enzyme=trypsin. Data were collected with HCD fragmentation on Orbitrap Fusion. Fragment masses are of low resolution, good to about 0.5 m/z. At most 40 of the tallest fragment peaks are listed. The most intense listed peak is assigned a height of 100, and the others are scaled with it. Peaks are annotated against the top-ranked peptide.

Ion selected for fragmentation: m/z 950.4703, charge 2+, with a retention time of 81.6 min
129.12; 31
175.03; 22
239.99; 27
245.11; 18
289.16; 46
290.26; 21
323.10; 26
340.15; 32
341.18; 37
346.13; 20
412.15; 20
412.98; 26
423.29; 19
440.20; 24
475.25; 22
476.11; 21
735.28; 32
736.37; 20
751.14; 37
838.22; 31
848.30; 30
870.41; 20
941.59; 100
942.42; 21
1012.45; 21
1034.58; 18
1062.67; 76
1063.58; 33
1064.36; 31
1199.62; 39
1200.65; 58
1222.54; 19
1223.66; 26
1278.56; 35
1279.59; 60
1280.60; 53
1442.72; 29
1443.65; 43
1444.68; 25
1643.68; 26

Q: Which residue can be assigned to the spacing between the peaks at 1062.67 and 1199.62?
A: Between the peaks lies a gap of 136.95, matching histidine (H), for which the residue mass is 137.06.

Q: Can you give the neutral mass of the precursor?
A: Multiplying (m/z − 1.00728) by 2 gives a neutral mass of 1898.926 Da.

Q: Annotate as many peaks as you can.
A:
175.03  y1
346.13  y3
475.25  y4 or y8(2+)
735.28  y6
736.37  y6 iso1
838.22  b7
848.30  y7
941.59  precursor-H2O(2+)
1034.58  b9-H2O
1062.67  y9
1063.58  y9 iso1
1199.62  y10

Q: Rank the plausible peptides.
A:
* GIDDNWHLTLFIENGR	firm, 99%

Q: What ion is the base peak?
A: You are looking at precursor-H2O(2+) at m/z 941.59, which corresponds to the whole peptide after loss of water.

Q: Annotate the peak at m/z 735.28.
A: m/z 735.28, ion y6, the last 6 residues (FIENGR), charge 1+.

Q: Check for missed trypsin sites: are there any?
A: No missed cleavages.